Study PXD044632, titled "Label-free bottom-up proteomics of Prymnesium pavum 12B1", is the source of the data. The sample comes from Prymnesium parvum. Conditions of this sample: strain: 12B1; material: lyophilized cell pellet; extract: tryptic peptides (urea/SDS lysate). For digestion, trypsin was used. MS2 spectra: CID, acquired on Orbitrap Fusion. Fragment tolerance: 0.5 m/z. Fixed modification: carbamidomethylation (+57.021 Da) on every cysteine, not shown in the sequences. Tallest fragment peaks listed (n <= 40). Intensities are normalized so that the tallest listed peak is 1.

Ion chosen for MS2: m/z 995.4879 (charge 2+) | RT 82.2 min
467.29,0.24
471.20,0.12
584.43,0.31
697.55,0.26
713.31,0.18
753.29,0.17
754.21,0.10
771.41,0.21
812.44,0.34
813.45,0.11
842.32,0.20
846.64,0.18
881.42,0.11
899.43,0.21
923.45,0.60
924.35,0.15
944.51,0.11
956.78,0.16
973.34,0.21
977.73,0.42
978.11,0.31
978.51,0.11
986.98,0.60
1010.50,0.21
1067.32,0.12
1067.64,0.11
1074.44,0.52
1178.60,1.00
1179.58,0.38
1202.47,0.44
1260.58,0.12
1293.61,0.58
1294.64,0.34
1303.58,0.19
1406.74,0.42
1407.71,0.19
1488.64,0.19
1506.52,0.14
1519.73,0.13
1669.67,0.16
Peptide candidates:
1. AGDVGAIIDPASPGDSSYAVK - 90%
Modifications: none; Precursor mass error: -3.9 ppm; Explained intensity: 55%; Bond coverage: 6 of 20; Taxon: Prymnesium parvum; Order not fixed by the main ion series: A1-A6, P10-A11, P13-K21
Annotated peaks:
mz,ion
471.20,b6
584.43,b7
697.55,b8
812.44,b9
813.45,b9 isotope
923.45,y9
924.35,y9 isotope
986.98,p-H2O 2+
1010.50,y10
1067.64,b12
1178.60,y12
1179.58,y12 isotope
1293.61,y13
1294.64,y13 isotope
1406.74,y14
1407.71,y14 isotope
1519.73,y15